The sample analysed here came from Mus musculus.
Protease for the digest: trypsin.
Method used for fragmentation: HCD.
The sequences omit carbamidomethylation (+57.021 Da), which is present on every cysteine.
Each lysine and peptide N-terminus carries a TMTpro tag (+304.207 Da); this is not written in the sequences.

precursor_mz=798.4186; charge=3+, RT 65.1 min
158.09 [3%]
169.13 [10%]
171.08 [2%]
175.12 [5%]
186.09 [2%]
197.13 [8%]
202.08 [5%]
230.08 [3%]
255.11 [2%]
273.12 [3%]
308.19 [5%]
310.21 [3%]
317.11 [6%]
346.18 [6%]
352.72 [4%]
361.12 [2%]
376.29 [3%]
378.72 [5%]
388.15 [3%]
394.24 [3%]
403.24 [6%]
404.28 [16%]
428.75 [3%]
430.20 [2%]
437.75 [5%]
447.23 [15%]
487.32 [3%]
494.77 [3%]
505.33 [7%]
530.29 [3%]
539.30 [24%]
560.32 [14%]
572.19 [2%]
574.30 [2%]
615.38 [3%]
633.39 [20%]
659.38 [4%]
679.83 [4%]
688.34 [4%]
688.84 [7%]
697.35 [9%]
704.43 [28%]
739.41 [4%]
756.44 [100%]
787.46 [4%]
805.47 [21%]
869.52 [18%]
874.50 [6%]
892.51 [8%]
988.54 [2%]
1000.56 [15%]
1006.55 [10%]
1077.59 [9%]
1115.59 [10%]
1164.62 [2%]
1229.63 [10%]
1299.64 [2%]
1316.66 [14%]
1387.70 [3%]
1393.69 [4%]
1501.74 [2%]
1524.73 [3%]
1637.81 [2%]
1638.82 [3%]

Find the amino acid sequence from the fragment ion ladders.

The precursor at m/z 798.4186, charge 3+, has a neutral mass of 2392.234 Da.

y ladder (C-terminus first), start = water + proton (19.018):
y1 175.12: +156.10 = R
y3 346.18: +171.06 = maybe G + N; order not shown
y4 447.23: +101.05 = T
y5 560.32: +113.09 = L/I
y6 659.38: +99.06 = V
y7 756.44: +97.06 = P
y8 869.52: +113.08 = L/I
y9 1000.56: +131.04 = M
y10 1115.59: +115.03 = D
y11 1229.63: +114.04 = N
y12 1316.66: +87.03 = S
y13 1387.70: +71.04 = A
y14 1501.74: +114.04 = N
The last y ion falls 891.50 short of MH+, which corresponds to residues not identified by this step

b fragments, read from the N-terminus, starting with one proton (1.007):
b1 404.28: +403.27 = V with the terminal +304.21
b2 505.33: +101.05 = T
b3 633.39: +128.06 = Q
b4 704.43: +71.04 = A
b5 805.47: +101.04 = T
b6 892.51: +87.04 = S
b7 1006.55: +114.04 = N
b8 1077.59: +71.04 = A
b9 1164.62: +87.03 = S
b11 1393.69: +229.07 = maybe D + N; order not shown
b12 1524.73: +131.04 = M
b13 1637.81: +113.08 = L/I

Reading, N- to C-terminus: VTQATSNASNDMLPVLT<gap 171.06>R (unresolved stretches are given as masses). I and L are not distinguished.

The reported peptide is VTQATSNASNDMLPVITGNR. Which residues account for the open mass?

171.06 Da is GN, whose residues add up to 171.064.
The whole peptide comes to 2392.234 Da, against 2392.234 measured.

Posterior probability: 99%
Annotated peaks: 158.09 = y1-NH3, 169.13 = int. PV-CO, 175.12 = y1, 186.09 = int. NA, 197.13 = int. PV, 202.08 = int. SN, 230.08 = int. ND, 255.11 = int. SNA-H2O, 273.12 = int. SNA, 310.21 = int. LPV, 317.11 = int. SND, 346.18 = y3, 361.12 = int. NDM, 376.29 = a1, 378.72 = y7++, 388.15 = int. ASND, 404.28 = b1, 430.20 = y4-NH3, 447.23 = y4, 487.32 = b2-H2O, 505.33 = b2, 560.32 = y5, 615.38 = b3-H2O, 633.39 = b3, 659.38 = y6, 704.43 = b4, 739.41 = y7-NH3, 756.44 = y7, 787.46 = b5-H2O, 805.47 = b5, 869.52 = y8, 874.50 = b6-H2O, 892.51 = b6, 988.54 = b7-H2O, 1000.56 = y9, 1006.55 = b7, 1077.59 = b8, 1115.59 = y10, 1164.62 = b9, 1229.63 = y11, 1299.64 = y12-NH3, 1316.66 = y12, 1387.70 = y13, 1393.69 = b11, 1501.74 = y14, 1524.73 = b12, 1637.81 = b13, 1638.82 = b13 iso1